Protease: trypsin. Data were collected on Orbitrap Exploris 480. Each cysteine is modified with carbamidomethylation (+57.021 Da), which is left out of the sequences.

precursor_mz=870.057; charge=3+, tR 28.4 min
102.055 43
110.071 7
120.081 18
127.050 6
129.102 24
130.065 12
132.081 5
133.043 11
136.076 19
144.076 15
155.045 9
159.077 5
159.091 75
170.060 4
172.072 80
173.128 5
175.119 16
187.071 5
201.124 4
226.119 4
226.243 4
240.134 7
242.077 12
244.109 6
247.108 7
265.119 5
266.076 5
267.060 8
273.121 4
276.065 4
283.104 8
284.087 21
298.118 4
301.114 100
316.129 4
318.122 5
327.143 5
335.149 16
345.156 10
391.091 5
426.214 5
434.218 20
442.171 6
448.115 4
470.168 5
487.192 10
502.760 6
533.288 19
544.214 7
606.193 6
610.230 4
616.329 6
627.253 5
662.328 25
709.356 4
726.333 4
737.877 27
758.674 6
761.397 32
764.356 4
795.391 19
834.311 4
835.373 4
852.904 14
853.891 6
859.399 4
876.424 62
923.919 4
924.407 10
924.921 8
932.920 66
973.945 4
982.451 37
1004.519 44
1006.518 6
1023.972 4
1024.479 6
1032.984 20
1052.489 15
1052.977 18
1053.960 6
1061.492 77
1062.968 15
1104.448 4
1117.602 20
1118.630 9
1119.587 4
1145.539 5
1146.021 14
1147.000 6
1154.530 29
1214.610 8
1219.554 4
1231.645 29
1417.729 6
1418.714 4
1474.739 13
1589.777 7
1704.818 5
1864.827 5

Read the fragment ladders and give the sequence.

Converting the precursor at m/z 870.057 (3+) to neutral mass gives 2607.149 Da.

Stepping through the y ions from the C-terminus, beginning from water plus a proton (19.018):
y1 175.119: +156.101 = R
y2 335.149: +160.030 = C(+57.02)
y3 434.218: +99.069 = V
y4 533.288: +99.070 = V
y5 662.328: +129.040 = E
y6 761.397: +99.069 = V
y7 876.424: +115.027 = D
y8 1004.519: +128.095 = K
y9 1117.602: +113.083 = L/I
y10 1231.645: +114.043 = N
y11 1417.729: +186.084 = W
y12 1474.739: +57.010 = G
y13 1589.777: +115.038 = D
y15 1864.827: +275.050 = a gap, perhaps C(+57.02) + D
Intact peptide (MH+) less the final y ion: 743.33 = a stretch of undetermined residues

b series, read from the N-terminus, starting from a proton (1.007):
b2 172.072: +171.065 = a gap, perhaps G + N
b3 301.114: +129.042 = E
b4 487.192: +186.078 = W
b5 544.214: +57.022 = G

The complement of y 1864.827 lies 200.12 from b 544.214: a gap, perhaps L/I + S, or T + V

Reading, N- to C-terminus: <gap 171.065>EWG<gap 200.12><gap 275.050>DGWNLKDVEVVCR (unresolved stretches are given as masses). Leu and Ile weigh the same, so both are written L.

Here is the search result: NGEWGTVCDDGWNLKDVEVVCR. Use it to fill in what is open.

NG weighs 171.064, for the gap of 171.065.
TV weighs 200.116, for the gap of 200.12.
C[Carbamidomethyl]D weighs 275.058, for the gap of 275.050.
Its calculated mass is 2607.148 Da, and the precursor gives 2607.149.

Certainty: 0.99
Peak annotations:
- 102.06: imm. E
- 133.04: imm. C(cam)
- 144.08: a2
- 155.05: b2-NH3
- 159.08: internal GT
- 159.09: imm. W
- 172.07: b2
- 173.13: internal TV-CO
- 175.12: y1
- 187.07: internal GE
- 201.12: internal TV
- 244.11: internal WG
- 273.12: a3
- 276.07: internal CD
- 283.10: b3-H2O
- 284.09: b3-NH3
- 298.12: internal EW-H2O
- 301.11: b3
- 316.13: internal EW
- 318.12: y2-NH3
- 327.14: internal WGT-H2O
- 335.15: y2
- 345.16: internal WGT
- 391.09: internal CDD
- 434.22: y3
- 448.12: internal CDDG
- 470.17: b4-NH3
- 487.19: b4
- 502.76: y8^2
- 533.29: y4
- 544.21: b5
- 616.33: y10^2
- 627.25: b6-H2O
- 662.33: y5
- 737.88: y12^2
- 761.40: y6
- 795.39: y13^2
- 852.90: y14^2
- 859.40: y7-NH3
- 876.42: y7
- 923.92: y15-H2O^2
- 924.41: y15-NH3^2
- 932.92: y15^2
- 973.95: y16-NH3^2
- 982.45: y16^2
- 1004.52: y8
- 1023.97: y17-H2O^2
- 1024.48: y17-H2O^2 iso1
- 1032.98: y17^2
- 1052.49: y18-H2O^2
- 1052.98: y18-NH3^2
- 1061.49: y18^2
- 1117.60: y9
- 1146.02: y19-NH3^2
- 1154.53: y19^2
- 1214.61: y10-NH3
- 1231.65: y10
- 1417.73: y11
- 1474.74: y12
- 1589.78: y13
- 1864.83: y15